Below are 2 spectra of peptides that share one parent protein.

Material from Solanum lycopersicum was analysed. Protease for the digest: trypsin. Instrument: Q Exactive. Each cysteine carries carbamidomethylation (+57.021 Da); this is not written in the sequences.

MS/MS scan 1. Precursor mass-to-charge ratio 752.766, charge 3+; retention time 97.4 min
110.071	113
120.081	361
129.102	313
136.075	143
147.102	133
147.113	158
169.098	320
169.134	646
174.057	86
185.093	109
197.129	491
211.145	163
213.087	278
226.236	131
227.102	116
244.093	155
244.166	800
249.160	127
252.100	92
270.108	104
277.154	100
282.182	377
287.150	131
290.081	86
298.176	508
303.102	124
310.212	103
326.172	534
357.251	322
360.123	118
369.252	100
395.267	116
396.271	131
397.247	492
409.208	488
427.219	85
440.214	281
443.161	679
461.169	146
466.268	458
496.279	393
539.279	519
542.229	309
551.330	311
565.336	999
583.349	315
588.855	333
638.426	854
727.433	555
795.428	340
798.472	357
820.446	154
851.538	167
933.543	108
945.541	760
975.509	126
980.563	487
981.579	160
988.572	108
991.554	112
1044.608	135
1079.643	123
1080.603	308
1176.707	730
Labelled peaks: 129.102 = y1-H2O | 147.113 = y1 | 169.098 = internal AP | 169.134 = internal VP-CO | 185.093 = b2 | 197.129 = internal VP | 211.145 = internal PI | 213.087 = internal PD | 244.093 = internal EN | 244.166 = y2 | 282.182 = internal PAI | 298.176 = b3 | 310.212 = internal PIV | 326.172 = internal PDI | 357.251 = y3 | 369.252 = y7²⁺ | 395.267 = internal PAIL | 397.247 = b4 | 427.219 = internal PDIT | 440.214 = internal PVEN | 466.268 = b5-H2O | 565.336 = b6-H2O | 583.349 = b6 | 588.855 = y11²⁺ | 638.426 = y6 | 795.428 = b8 | 851.538 = y8 | 991.554 = b10-H2O | 1079.643 = y10 | 1080.603 = b11 | 1176.707 = y11
ID: SPIVSVPDITAPVENVPAILPK [99%]

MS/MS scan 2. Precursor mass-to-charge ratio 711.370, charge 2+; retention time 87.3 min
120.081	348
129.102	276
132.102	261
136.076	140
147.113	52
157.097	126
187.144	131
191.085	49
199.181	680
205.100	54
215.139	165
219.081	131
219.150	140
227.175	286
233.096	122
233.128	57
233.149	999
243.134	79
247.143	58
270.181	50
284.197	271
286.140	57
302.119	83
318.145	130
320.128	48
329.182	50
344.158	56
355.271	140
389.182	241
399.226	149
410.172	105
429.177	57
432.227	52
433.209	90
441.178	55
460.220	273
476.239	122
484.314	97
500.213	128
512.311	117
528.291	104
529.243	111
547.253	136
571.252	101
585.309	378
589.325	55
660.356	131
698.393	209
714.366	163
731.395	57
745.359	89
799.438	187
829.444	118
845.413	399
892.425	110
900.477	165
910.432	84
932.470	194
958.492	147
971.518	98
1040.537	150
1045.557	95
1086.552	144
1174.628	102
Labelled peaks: 132.102 = y1 | 136.076 = immonium Y | 199.181 = a2 | 215.139 = y2-H2O | 227.175 = b2 | 233.149 = y2 | 270.181 = internal IGV | 284.197 = b3 | 286.140 = internal GVE | 302.119 = internal SMT-H2O | 318.145 = internal PYG | 320.128 = internal SMT | 389.182 = internal PYGA | 399.226 = internal IGVE | 433.209 = y4-H2O | 460.220 = internal PYGAA | 484.314 = a5 | 512.311 = b5 | 547.253 = internal PYGAAS | 829.444 = b8 | 892.425 = y9-H2O | 900.477 = b9 | 910.432 = y9 | 971.518 = b10 | 1040.537 = b11-H2O
ID: IIGVEPYGAASMTL [99%]

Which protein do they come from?
Threonine dehydratase 2 biosynthetic, chloroplastic (TD2, P25306).

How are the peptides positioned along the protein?
SPIVSVPDITAPVENVPAILPK (54-75), IIGVEPYGAASMTL (290-303).

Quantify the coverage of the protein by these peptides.
They cover 36 of 595 residues (6%).